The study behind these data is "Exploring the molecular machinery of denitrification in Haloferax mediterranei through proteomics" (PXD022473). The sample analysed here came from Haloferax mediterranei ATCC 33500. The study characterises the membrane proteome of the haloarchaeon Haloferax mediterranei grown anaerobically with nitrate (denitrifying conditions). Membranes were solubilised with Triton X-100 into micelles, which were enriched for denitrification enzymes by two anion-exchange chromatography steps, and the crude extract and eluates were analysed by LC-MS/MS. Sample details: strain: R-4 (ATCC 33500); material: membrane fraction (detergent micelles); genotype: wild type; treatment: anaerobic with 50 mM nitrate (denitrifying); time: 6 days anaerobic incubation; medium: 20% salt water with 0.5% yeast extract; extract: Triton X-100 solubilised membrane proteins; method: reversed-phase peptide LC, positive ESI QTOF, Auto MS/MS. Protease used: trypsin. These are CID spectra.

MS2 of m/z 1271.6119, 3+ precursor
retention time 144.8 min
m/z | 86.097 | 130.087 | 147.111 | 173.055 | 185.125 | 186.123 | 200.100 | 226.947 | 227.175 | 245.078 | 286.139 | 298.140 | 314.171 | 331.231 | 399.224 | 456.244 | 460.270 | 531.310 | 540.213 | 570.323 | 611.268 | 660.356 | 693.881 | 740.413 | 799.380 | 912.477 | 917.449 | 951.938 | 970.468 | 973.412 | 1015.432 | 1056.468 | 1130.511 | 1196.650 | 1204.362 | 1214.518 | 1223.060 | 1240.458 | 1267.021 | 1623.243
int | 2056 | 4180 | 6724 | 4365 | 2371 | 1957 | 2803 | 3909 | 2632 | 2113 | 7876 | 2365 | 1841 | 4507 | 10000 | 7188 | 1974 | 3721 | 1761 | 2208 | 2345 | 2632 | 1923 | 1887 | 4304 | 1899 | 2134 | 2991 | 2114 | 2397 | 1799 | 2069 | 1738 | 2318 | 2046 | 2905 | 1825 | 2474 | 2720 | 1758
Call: [+43.0058]-ELLGLDDIDDILGQIDEAAEMNVEQLEQEAEAIK [0.40]
Observed mass: 3811.814 Da
Matched peaks: 147.111 (y1); 331.231 (y3); 460.270 (y4); 531.310 (y5); 660.356 (y6); 917.449 (y8); 1223.060 (y22 2+); 173.055 (b1); 286.139 (b2); 399.224 (b3); 456.244 (b4); 799.380 (b7); 912.477 (b8); 130.087 (y1-NH3); 227.175 (LL internal); 245.078 (DE internal); 314.171 (EAI internal); 86.097 (Imm-L/I)